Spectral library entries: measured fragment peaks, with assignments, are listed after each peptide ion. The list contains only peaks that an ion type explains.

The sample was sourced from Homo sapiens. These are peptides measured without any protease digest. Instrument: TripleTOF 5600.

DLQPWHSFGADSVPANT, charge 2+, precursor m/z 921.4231
(229.119 0.09) = b2
(234.111 0.25) = y2
(287.136 0.15) = y3-H2O
(384.196 0.21) = y4-H2O
(385.172 0.12) = y4-NH3
(402.202 0.82) = y4
(593.261 0.10) = y12-NH3^2
(685.323 0.11) = y7-H2O
(749.382 0.10) = a6
(777.383 0.10) = b6
(864.403 0.11) = b7
(912.421 0.11) = prec-H2O^2
(1254.557 0.21) = b11
(1323.575 0.09) = b12-H2O
(1341.604 0.25) = b12
(1422.651 0.51) = b13-H2O
(1440.657 1.00) = b13
Est. probability: 99%

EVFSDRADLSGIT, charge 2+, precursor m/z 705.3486
(120.078 0.09) = imm. F
(517.256 0.04) = b9^2
(580.286 0.04) = b11-H2O^2
(696.347 0.09) = prec-H2O^2
(902.432 0.08) = b8-H2O
(920.401 0.29) = b8
(1015.486 0.05) = b9-H2O
(1033.512 0.20) = b9
(1034.538 0.06) = y10
(1120.537 0.10) = b10
(1159.555 0.37) = b11-H2O
(1177.561 1.00) = b11
(1181.577 0.32) = y11
(1290.649 0.08) = b12
Est. probability: 99%

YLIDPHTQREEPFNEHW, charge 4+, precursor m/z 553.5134
(110.073 0.17) = imm. H
(136.075 0.39) = imm. Y
(205.094 0.06) = y1
(229.117 0.08) = int(ID)
(235.117 0.21) = int(PH)
(249.159 0.55) = a2
(277.147 0.06) = b2
(342.197 0.10) = int(LID)
(505.258 0.14) = b4
(569.585 0.40) = y13^3
(683.304 0.06) = y16^3
(829.348 0.11) = y6
(853.886 0.07) = y13^2
(911.406 0.07) = y14^2
(1472.655 0.13) = y11
(1591.695 0.08) = y12-H2O
(1609.724 0.08) = y12
(1688.773 0.08) = y13-H2O
(1706.745 1.00) = y13
(1934.895 0.12) = y15
(2047.982 0.09) = y16
Est. probability: 99%